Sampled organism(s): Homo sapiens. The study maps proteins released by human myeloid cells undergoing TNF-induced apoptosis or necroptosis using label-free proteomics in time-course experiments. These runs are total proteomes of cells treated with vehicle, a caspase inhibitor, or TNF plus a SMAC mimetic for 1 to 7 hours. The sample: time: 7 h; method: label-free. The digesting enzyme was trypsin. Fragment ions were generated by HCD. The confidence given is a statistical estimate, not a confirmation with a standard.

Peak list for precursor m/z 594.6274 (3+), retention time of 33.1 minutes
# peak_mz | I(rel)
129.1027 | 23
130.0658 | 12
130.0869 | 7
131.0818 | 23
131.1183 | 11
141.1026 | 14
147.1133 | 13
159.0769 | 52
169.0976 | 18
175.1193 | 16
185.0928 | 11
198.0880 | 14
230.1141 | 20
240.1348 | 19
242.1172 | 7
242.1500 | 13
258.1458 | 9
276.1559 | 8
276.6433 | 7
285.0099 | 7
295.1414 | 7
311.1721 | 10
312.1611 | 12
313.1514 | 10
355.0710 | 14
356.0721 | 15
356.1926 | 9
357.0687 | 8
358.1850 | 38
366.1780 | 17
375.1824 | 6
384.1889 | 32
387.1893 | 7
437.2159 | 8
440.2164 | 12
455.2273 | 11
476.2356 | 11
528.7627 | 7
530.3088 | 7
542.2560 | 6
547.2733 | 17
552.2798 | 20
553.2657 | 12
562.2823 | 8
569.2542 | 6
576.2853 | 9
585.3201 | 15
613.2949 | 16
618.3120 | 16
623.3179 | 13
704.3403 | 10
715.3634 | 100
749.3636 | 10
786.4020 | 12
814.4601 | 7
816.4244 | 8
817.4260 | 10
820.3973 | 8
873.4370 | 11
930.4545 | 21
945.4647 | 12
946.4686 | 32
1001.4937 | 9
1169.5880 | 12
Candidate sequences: {"SAAPGSAAPAAGSAPAAAEEK": "almost certain"}
Modifications: none; Formula: C74H120N22O29; Mass error: +0.7 ppm; Bonds covered: 15 of 20; From protein: Large ribosomal subunit protein P2 (RPLP2, P05387); Position in protein: 74-94; Protein's organism: Homo sapiens; Observed mass: 1780.860 Da; Cleavage: one end was not made by the enzyme
Identified fragments: 715.3634: y7; 159.0769: b2; 358.1850: y7²⁺; 384.1889: b5; 129.1027: y1-H2O; 131.0818: a2; 930.4545: y10; 230.1141: b3; 240.1348: internal-AAP; 169.0976: internal-AP; 366.1780: b5-H2O; 547.2733: y5; 613.2949: b8; 618.3120: y6; 141.1026: internal-AP-CO; 147.1133: y1; 440.2164: internal-PAAAE; 786.4020: y8; 1169.5880: y13; 455.2273: internal-PAAGSA; 476.2356: y4; 873.4370: y9; 313.1514: internal-APGS; 311.1721: internal-AAPA; 1001.4937: y11; 356.1926: a5; 258.1458: y2-H2O; 576.2853: y13-H2O²⁺; 276.1559: y2; 437.2159: y9²⁺; 130.0869: y1-NH3; 387.1893: y3-H2O; 542.2560: b7; 569.2542: internal-PAAAEE